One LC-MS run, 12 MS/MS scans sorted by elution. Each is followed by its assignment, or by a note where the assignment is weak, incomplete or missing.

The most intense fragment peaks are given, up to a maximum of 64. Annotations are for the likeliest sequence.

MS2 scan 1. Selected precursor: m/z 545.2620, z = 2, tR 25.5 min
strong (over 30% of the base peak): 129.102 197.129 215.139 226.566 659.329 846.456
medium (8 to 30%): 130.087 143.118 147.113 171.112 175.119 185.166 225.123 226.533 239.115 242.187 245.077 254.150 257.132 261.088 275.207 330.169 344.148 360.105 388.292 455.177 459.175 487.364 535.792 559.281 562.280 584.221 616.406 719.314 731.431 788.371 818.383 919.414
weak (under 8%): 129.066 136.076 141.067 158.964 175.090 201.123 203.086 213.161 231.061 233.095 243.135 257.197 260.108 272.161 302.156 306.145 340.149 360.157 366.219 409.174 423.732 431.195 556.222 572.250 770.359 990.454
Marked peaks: 175.119 = y1; 562.280 = y5; 659.329 = y6; 330.169 = y6^2; 788.371 = y7; 919.414 = y8; 990.454 = y9; 171.112 = b2; 302.156 = b3; 431.195 = b4; 770.359 = y7-H2O; 143.118 = a2
Top candidate: VAMEPGAVC(+57.02)R
Conf.: 99%
Competing matches: nothing close
Bonds covered: 6 of 9

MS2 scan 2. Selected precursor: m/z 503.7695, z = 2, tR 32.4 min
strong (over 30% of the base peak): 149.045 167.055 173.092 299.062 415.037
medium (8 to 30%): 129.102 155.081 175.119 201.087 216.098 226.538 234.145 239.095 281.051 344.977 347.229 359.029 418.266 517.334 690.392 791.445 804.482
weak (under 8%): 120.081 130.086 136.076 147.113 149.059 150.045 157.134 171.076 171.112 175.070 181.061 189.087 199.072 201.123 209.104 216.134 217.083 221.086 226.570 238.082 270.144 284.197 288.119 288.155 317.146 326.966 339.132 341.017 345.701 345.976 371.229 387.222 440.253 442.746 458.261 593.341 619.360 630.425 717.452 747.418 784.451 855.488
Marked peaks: 175.119 = y1; 593.341 = y5; 690.392 = y6; 345.701 = y6^2; 791.445 = y7; 216.098 = b2; 317.146 = b3; 387.222 = y7-H2O^2; 199.072 = b2-NH3; 120.081 = imm(F)
Top candidate: SQTPSFIAR
Conf.: 90%
Competing matches: nothing close
Bonds covered: 4 of 8
Apparently also in the isolation window: AESSIVALSK [z=2] - 147.113 = y1; 201.087 = b2; 234.145 = y2; 288.119 = b3; 347.229 = y3; 418.266 = y4; 517.334 = y5; 717.452 = y7; 804.482 = y8

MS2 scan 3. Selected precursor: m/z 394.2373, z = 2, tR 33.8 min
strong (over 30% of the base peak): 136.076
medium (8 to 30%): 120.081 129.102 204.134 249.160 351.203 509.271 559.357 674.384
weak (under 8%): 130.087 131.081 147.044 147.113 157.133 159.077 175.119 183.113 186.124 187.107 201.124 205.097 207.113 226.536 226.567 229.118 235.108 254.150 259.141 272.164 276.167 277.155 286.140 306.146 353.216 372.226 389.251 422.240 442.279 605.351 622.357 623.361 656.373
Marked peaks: 175.119 = y1; 276.167 = y2; 389.251 = y3; 559.357 = y5; 674.384 = y6; 229.118 = b2; 286.140 = b3; 259.141 = y2-NH3; 372.226 = y3-NH3; 656.373 = y6-H2O; 201.124 = a2
Top candidate: LDGLITR
Conf.: 95%
Competing matches: nothing close
Bonds covered: 6 of 6
Apparently also in the isolation window: YLSAFGK [z=2] - 147.113 = y1; 204.134 = y2; 277.155 = b2; 351.203 = y3; 422.240 = y4; 509.271 = y5; 622.357 = y6

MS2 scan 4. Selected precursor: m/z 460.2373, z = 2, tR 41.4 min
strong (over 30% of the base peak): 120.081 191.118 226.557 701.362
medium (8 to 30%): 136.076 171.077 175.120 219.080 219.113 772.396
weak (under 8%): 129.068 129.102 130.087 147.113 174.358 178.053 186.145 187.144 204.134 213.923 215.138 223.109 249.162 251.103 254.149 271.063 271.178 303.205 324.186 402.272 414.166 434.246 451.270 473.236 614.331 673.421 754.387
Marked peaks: 175.120 = y1; 451.270 = y3; 614.331 = y4; 701.362 = y5; 772.396 = y6; 219.113 = b2; 271.178 = y2-NH3; 434.246 = y3-NH3; 754.387 = y6-H2O; 191.118 = a2; 223.109 = int SY-CO; 251.103 = int SY; 414.166 = int SYY; 120.081 = imm(F); 136.076 = imm(Y)
Top candidate: FASYYIR
Conf.: 99%
Competing matches: nothing close
Bonds covered: 5 of 6

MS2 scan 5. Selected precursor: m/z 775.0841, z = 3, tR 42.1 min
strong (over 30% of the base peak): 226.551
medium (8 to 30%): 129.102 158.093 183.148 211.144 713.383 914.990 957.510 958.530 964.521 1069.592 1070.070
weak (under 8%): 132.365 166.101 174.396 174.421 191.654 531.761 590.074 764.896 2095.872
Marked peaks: 957.510 = y9; 764.896 = y15^2; 914.990 = y18^2; 964.521 = y19^2; 1069.592 = y21^2; 158.093 = a2
Top candidate: NAPIVSNVTSSPAKPVLSNASNR
Conf.: 60%
Competing matches: nothing close

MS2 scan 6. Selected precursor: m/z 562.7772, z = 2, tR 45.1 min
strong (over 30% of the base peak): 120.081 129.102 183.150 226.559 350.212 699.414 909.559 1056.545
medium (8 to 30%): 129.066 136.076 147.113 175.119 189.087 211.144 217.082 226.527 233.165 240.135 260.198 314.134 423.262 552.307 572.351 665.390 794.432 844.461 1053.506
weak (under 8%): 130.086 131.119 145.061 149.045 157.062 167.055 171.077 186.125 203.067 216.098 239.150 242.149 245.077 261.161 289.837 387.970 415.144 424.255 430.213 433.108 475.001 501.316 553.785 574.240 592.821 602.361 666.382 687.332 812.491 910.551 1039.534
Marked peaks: 147.113 = y1; 260.198 = y2; 423.262 = y3; 552.307 = y4; 665.390 = y5; 794.432 = y6; 1053.506 = y9; 129.066 = b2; 216.098 = b3; 129.102 = y1-H2O; 130.086 = y1-NH3; 136.076 = imm(Y)
Top candidate: AGSDELEYLK
Conf.: 90%
Competing matches: nothing close
Bonds covered: 9 of 9
Apparently also in the isolation window: SEPLPTGGVLR [z=2] - 175.119 = y1; 217.082 = b2; 314.134 = b3; 501.316 = y5; 602.361 = y6; 699.414 = y7; 909.559 = y9

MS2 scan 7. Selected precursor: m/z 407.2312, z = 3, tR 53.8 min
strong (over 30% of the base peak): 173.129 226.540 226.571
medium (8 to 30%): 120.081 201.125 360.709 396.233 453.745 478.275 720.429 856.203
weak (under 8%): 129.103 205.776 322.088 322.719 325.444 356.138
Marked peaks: 478.275 = y4; 720.429 = y7; 360.709 = y7^2; 396.233 = y8^2; 453.745 = y9^2; 201.125 = b2; 173.129 = a2; 120.081 = imm(F)
Top candidate: SLLDAGGKVFGR
Conf.: 90%
Competing matches: nothing close
Bonds covered: 5 of 11

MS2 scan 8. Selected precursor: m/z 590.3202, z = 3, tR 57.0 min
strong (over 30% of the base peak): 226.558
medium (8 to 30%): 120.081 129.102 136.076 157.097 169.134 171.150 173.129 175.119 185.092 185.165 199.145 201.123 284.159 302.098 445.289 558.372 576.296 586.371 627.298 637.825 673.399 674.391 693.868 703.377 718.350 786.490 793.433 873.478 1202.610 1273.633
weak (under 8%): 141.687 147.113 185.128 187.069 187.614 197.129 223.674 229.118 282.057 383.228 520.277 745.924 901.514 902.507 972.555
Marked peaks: 175.119 = y1; 445.289 = y4; 558.372 = y5; 673.399 = y6; 786.490 = y7; 901.514 = y8; 972.555 = y9; 1202.610 = y11; 1273.633 = y12; 693.868 = y13^2; 185.092 = b2; 284.159 = b3; 383.228 = b4; 157.097 = a2; 302.098 = int ADD
Top candidate: SPVVIADDADLDLAAKR
Conf.: 99%
Competing matches: nothing close
Bonds covered: 12 of 16

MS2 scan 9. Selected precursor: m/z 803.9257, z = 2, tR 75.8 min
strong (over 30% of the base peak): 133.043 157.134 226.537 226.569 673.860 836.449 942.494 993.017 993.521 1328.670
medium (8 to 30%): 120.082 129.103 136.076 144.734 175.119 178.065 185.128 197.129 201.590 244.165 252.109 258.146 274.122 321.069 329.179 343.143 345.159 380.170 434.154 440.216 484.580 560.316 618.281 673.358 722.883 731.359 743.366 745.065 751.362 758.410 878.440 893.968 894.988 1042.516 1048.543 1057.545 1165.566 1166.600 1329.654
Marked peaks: 618.281 = y6; 731.359 = y7; 878.440 = y8; 1165.566 = y11; 185.128 = b2; 329.179 = b4; 129.103 = y1-H2O; 157.134 = a2; 244.165 = a3; 120.082 = imm(F)
Top candidate: IASGLSSIFLNANDGK
Conf.: 90%
Competing matches: nothing close
Bonds covered: 6 of 15

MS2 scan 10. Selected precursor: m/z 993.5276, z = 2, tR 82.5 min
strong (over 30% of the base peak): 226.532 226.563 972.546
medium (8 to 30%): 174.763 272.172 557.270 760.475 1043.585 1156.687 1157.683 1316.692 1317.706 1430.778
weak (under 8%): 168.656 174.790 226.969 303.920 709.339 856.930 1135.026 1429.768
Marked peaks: 272.172 = y2; 760.475 = y6; 972.546 = y8; 1043.585 = y9; 1156.687 = y10; 1316.692 = y11; 1429.768 = y12; 557.270 = b6; 1157.683 = y10 isotope; 1317.706 = y11 isotope; 1430.778 = y12 isotope
Top candidate: VANSGQIC(+57.02)LAPDYILVPR
Conf.: 90%
Competing matches: nothing close
Bonds covered: 7 of 17

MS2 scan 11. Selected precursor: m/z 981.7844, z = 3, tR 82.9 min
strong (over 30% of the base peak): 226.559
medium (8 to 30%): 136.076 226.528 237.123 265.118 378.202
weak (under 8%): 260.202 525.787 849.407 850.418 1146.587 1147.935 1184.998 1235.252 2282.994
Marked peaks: 260.202 = y2; 1146.587 = y10; 849.407 = y15^2; 265.118 = b2; 378.202 = b3; 237.123 = a2; 136.076 = imm(Y)
Top candidate: TYLYQEEVGYTGDFMYDHAIGTEIK
Conf.: 60%
Competing matches: nothing close

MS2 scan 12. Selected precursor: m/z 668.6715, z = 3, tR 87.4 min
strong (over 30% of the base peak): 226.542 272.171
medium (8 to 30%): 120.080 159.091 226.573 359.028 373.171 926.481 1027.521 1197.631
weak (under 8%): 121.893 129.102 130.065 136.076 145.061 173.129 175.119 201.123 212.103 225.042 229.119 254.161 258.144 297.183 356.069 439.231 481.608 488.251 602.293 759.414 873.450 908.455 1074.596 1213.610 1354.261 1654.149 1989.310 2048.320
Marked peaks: 175.119 = y1; 272.171 = y2; 759.414 = y6; 873.450 = y7; 1197.631 = y10; 145.061 = b2; 258.144 = b3; 373.171 = b4; 254.161 = y2-H2O; 201.123 = int LD-CO; 212.103 = int PN; 229.119 = int LD; 439.231 = int PNIN; 488.251 = int PFKD; 120.080 = imm(F); 159.091 = imm(W)
Top candidate: SGLDFWTPNINPFKDPR
Conf.: 99%
Competing matches: nothing close
Bonds covered: 8 of 16

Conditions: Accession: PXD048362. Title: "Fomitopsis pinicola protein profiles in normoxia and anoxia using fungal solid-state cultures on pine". The sample comes from Fomitopsis pinicola. Shotgun proteomics compared the brown-rot fungus Fomitopsis pinicola grown in solid-state culture on pine wood under normoxia (air) and anoxia (nitrogen). The aim was to characterise the molecular changes, including wood-degrading enzymes, induced by each atmosphere. Digestion protease: trypsin. Data acquired on Orbitrap Exploris 480.